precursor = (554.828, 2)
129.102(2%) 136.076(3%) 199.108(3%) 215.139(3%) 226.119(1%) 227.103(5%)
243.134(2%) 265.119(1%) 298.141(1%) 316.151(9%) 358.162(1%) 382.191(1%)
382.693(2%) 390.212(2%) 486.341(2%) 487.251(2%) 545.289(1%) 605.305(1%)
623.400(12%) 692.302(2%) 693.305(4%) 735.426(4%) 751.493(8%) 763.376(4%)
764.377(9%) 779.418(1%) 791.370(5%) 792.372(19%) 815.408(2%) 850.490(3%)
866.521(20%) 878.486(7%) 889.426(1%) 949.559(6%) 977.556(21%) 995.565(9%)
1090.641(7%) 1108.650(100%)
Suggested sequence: LEDKHRVVI (99%)
Matched intensity: 69%
Cleavages seen: 8 of 8
From protein: Mucin-2 (MUC2, Q02817)
Protein positions: 931-939
Organism: Homo sapiens
Observed mass: 1107.641 Da
Fragment annotation: a2+ (215.139), b2+ (243.134), b3+ (358.162), b6++ (390.212), y4+ (486.341), b5-H2O+ (605.305), y5+ (623.400), y6+ (751.493), b6+ (779.418), a7+ (850.490), y7+ (866.521), b7+ (878.486), a8+ (949.559), b8+ (977.556), y8+ (995.565), precursor+ (1108.650)

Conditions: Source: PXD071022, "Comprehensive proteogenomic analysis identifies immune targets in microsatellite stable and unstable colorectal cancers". Sample: Homo sapiens. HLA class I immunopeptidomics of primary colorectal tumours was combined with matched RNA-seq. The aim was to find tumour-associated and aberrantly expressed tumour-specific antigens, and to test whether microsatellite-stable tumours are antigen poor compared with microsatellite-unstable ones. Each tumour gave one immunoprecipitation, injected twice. Sample conditions: material: primary tumor tissue (large intestine); clinical group: mucinous adenocarcinoma; extract: HLA class I peptides (W6/32 immunoprecipitation). The analysis was done without digesting the sample with a protease. Note that the instrument was Orbitrap Ascend.